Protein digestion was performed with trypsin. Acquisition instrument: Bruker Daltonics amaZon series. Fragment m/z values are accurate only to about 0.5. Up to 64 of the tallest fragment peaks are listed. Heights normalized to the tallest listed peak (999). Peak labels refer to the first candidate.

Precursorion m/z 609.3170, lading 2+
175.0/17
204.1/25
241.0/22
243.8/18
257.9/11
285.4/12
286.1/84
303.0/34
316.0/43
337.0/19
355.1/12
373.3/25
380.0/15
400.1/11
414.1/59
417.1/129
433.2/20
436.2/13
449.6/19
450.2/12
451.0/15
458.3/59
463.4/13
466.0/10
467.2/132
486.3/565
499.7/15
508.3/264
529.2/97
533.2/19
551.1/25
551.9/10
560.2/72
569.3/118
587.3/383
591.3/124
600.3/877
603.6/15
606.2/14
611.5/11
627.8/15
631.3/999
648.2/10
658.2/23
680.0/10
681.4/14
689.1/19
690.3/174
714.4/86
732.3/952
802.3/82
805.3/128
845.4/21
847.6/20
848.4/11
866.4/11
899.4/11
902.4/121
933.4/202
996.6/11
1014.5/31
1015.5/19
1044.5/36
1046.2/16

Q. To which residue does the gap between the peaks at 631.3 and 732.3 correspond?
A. A difference of 101.0 is observed; it matches threonine (T), residue mass 101.0.

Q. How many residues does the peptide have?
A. 12 amino acid residues.

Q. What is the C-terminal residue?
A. Lysine, K.

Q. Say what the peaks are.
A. y2 = 204.1; y6 = 631.3; y7 = 732.3; y8 = 845.4; y9 = 902.4; y10++ = 508.3; b4 = 373.3; b5 = 486.3; b6 = 587.3; b10 = 1014.5; y7-H2O = 714.4; b6-H2O = 569.3; a5 = 458.3; prec-H2O++ = 600.3

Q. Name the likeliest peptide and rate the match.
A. SDLGLTPTNDGK [confident, 99%]

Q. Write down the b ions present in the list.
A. b4, b5, b6 and b10.

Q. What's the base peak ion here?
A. Identity of m/z 631.3: y6 - the last 6 residues (PTNDGK), charge 1+.

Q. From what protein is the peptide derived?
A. Ribosome-recycling factor (frr, S7VA82), residues 85 to 96.